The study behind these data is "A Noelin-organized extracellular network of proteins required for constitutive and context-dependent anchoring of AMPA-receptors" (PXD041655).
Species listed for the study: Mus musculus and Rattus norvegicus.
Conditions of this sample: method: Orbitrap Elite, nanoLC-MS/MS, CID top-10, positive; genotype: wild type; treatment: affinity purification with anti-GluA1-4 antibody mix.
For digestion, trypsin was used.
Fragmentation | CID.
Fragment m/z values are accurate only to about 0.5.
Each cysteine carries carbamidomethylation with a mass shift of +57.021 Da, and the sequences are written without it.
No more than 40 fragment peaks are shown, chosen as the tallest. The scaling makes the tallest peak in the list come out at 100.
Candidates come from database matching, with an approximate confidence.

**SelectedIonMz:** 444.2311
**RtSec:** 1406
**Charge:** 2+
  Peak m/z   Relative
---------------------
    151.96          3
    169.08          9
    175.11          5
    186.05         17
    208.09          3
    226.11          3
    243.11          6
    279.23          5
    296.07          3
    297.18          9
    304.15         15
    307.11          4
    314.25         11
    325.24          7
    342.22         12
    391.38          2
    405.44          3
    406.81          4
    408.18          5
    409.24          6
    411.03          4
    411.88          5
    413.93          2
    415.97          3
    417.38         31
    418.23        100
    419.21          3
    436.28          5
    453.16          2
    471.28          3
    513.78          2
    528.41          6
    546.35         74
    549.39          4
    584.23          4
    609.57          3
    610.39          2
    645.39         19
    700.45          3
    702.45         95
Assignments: 175.11 (y1 +R) | 304.15 (y2 +E) | 417.38 (y3 +I) | 546.35 (y4 +E) | 645.39 (y5 +V) | 702.45 (y6 +G) | 186.05 (b2 +GQ) | 243.11 (b3 +G) | 342.22 (b4 +V) | 471.28 (b5 +E) | 584.23 (b6 +I) | 169.08 (b2-NH3) | 226.11 (b3-NH3) | 325.24 (b4-NH3) | 453.16 (b5-H2O) | 314.25 (y5-H2O^2+ or a4)
Peptide candidates:
1) GQGVEIER (prob. 99%)
PTMs: none | Elemental formula: C36H62N12O14 | Theoretical neutral mass: 886.4508 Da | Precursor error: -3.6 ppm | Explained intensity: 63% | Backbone bonds with an ion: 6 of 7 | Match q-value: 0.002 | Order taken from the database: G1-Q2